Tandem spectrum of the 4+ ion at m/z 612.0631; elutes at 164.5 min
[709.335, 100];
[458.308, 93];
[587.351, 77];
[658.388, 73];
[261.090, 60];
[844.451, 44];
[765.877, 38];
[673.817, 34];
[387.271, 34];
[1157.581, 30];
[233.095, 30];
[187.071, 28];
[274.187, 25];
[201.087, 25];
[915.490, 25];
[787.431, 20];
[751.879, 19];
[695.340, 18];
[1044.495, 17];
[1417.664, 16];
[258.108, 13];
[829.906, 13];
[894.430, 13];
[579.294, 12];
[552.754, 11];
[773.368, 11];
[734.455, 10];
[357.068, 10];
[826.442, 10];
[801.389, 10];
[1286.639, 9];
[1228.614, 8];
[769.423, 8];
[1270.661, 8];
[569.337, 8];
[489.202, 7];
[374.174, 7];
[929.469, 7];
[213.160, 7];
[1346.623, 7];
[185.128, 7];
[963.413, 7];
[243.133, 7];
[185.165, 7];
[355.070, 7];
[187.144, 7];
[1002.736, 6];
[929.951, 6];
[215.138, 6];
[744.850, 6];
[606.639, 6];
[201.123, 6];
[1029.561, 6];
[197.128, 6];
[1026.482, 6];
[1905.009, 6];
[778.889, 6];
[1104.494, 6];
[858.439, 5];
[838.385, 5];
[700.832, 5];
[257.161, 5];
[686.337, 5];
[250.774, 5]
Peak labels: 274.187 = y2, 387.271 = y3, 458.308 = y4, 587.351 = y5, 658.388 = y6, 787.431 = y7, 844.451 = y8, 915.490 = y9, 261.090 = b2, 374.174 = b3, 489.202 = b4, 1104.494 = b9, 552.754 = b9++, 1346.623 = b11, 673.817 = b11++, 1417.664 = b12, 709.335 = b12++, 765.877 = b13++, 801.389 = b14++, 829.906 = b15++, 894.430 = b16++, 929.951 = b17++, 257.161 = y2-NH3, 569.337 = y5-H2O, 769.423 = y7-H2O, 826.442 = y8-H2O, 233.095 = a2, 185.128 = int. AI, 185.165 = int. LV-CO, 187.071 = int. GE, 201.087 = int. EA, 213.160 = int. LV, 215.138 = int. EI-CO, 243.133 = int. EI, 258.108 = int. AGE
Sequence: MEIDKDRTDLEAIAGEAEALVR, 0.99
Chemical formula: C102H173N29O38S
Theoretical neutral mass: 2444.2217 Da
Intensity explained: 77%
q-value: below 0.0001
Source protein: Pantothenate synthetase (panC, Q8KBY5)
Protein positions: 211-232
Species: Chlorobaculum tepidum
Order not shown by the fragments: M1-E2, K5-D9, L10-E11, V21-R22

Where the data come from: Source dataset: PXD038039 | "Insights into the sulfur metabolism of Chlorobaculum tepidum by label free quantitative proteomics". Sample source (organism): Chlorobaculum tepidum TLS. Experimental condition: material: whole cell lysate; time: 20 hours post incubation. Proteolytic enzyme: trypsin. Note that fragmentation was by HCD.